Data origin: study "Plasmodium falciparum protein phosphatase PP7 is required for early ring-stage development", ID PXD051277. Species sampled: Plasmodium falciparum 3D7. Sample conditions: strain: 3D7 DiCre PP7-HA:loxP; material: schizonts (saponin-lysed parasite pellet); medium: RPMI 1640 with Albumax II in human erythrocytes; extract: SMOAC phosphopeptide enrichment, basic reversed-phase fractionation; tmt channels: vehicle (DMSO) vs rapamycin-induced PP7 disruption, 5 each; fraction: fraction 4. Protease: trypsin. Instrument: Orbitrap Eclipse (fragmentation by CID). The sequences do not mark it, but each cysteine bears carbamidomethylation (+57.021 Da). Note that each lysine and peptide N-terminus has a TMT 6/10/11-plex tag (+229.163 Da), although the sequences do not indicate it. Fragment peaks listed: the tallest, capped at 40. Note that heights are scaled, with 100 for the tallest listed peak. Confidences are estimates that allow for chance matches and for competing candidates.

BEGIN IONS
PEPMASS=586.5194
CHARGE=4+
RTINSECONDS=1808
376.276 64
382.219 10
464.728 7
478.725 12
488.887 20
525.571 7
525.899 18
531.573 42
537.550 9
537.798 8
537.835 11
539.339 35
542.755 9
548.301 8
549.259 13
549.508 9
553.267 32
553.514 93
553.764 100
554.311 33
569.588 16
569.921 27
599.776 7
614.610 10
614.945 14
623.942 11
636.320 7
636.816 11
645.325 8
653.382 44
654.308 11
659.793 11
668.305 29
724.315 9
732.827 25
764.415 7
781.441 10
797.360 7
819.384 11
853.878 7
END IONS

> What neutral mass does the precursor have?
(m/z − 1.00728) × 4 = 2342.048 Da.

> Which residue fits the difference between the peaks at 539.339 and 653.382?
The gap equals 114.043 and corresponds to asparagine (N), which has a residue mass of 114.043.

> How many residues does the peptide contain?
A total of 14 residues.

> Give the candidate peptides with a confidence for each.
NYES(+79.97)NHQNHEQNYK
ID confidence: almost certain, 99%
Other candidates: none

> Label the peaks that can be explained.
ion	m/z
y1	376.276
y2	539.339
y3	653.382
y4	781.441
y8(2+)	645.325
y11(3+)	569.921
b3	636.320
y4-17	764.415
y8-17(2+)	636.816
b5-98	819.384
b6-98(2+)	478.725
b7-98(2+)	542.755
b8-98(2+)	599.776
b9-98(2+)	668.305
b10-98(2+)	732.827
b12-98(2+)	853.878